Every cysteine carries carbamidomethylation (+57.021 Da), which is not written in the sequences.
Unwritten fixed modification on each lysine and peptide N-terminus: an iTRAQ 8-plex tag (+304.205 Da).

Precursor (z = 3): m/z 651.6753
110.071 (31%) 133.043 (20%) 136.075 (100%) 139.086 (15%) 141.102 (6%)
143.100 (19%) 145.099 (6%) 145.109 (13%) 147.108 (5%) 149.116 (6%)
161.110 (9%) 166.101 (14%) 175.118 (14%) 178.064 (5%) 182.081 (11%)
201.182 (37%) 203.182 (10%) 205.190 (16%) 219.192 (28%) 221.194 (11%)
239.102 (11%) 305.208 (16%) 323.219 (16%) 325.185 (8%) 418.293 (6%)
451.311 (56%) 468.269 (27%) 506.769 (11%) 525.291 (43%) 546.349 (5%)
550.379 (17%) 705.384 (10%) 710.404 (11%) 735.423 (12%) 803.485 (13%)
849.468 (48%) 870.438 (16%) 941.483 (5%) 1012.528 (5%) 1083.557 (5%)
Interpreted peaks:
451.31: y(1)
550.38: y(2)
710.40: y(3)
870.44: y(4)
941.48: y(5)
468.27: b(1)
525.29: b(2)
735.42: b(4)
849.47: b(5)
1012.53: b(6)
1083.56: b(7)
325.19: int PLN
133.04: imm(C(cam))
136.08: imm(Y)
305.21: cleaved tag
Match: YGPLNYACCVK [99%]
Chemical formula: C73[13C]14H137N21[15N]2O23S2
Intensity explained: 55%
Bond coverage: 9 of 10
From protein: Chemokine ligand 20a (CCL20a.2, A0A345D6Z7)
Observed mass: 1952.004 Da
Peptide ends: one end was not made by the enzyme

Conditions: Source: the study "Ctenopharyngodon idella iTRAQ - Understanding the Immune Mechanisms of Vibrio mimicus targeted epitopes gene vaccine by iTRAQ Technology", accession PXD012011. The sample was obtained from Ctenopharyngodon idella. Proteins were proteolysed with trypsin. Data were collected on Q Exactive.